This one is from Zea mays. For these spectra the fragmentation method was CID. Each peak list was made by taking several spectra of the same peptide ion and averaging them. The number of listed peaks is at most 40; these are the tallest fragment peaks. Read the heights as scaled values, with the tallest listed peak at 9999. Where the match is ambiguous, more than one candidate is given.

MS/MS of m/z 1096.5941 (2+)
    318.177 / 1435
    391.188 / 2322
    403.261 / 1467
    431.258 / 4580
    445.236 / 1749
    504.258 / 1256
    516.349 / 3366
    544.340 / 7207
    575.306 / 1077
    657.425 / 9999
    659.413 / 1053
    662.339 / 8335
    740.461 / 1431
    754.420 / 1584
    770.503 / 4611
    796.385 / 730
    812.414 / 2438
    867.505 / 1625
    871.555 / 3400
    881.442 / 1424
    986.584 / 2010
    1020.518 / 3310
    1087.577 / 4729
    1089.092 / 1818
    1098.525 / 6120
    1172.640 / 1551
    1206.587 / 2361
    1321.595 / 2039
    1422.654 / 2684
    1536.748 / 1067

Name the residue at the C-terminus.
The residue is arginine (R).

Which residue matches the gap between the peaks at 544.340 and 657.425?
For a gap of 113.085, the match is leucine or isoleucine (L/I), with residue mass 113.084.

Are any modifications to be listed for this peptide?
No, none.

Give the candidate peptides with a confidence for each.
LGFIILLTDGEGTTVSALSER (high)

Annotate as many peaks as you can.
391.19	y3
575.31	y5
662.34	y6
1020.52	y10
1206.59	y12
1321.60	y13
1422.65	y14
881.44	y17^2
318.18	b3
431.26	b4
544.34	b5
657.43	b6
770.50	b7
871.56	b8
986.58	b9
1172.64	b11
403.26	a4
516.35	a5
1087.58	precursor-H2O^2

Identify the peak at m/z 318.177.
That peak, m/z 318.177, is b3: the first 3 residues (LGF), charge 1+.

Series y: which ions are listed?
y3, y5, y6, y10, y12, y13, y14 and y17.

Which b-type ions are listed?
b3, b4, b5, b6, b7, b8, b9 and b11.

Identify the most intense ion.
m/z 657.425 is assigned as b6, that is, the first 6 residues (LGFIIL), charge 1+.